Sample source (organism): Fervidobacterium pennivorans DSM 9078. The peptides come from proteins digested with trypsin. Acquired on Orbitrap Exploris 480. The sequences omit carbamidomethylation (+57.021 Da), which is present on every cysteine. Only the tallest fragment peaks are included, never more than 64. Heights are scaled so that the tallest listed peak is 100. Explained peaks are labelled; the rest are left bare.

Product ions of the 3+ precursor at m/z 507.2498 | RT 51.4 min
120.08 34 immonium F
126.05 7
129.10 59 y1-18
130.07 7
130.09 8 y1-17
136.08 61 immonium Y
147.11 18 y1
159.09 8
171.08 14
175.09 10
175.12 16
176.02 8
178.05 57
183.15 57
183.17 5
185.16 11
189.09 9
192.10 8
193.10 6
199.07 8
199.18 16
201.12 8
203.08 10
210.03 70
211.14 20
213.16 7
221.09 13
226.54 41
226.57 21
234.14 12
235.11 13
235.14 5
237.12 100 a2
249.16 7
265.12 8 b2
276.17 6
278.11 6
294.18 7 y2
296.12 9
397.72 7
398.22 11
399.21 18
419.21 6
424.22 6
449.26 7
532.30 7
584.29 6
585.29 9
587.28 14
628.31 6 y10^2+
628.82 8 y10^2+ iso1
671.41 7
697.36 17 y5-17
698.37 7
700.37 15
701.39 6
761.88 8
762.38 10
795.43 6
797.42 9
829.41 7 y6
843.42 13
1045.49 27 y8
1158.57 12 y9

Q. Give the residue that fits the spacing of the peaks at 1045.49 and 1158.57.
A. Difference 113.08, in line with leucine or isoleucine (L/I) (residue mass 113.08).

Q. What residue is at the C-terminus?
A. That is lysine (K).

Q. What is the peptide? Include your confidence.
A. TYPLSEDYEKFK (99%)

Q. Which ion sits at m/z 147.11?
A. m/z 147.11 = y1; the last residue (K), charge 1+.

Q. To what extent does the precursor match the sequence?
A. Theoretical m/z 507.2487; mass error +2.2 ppm.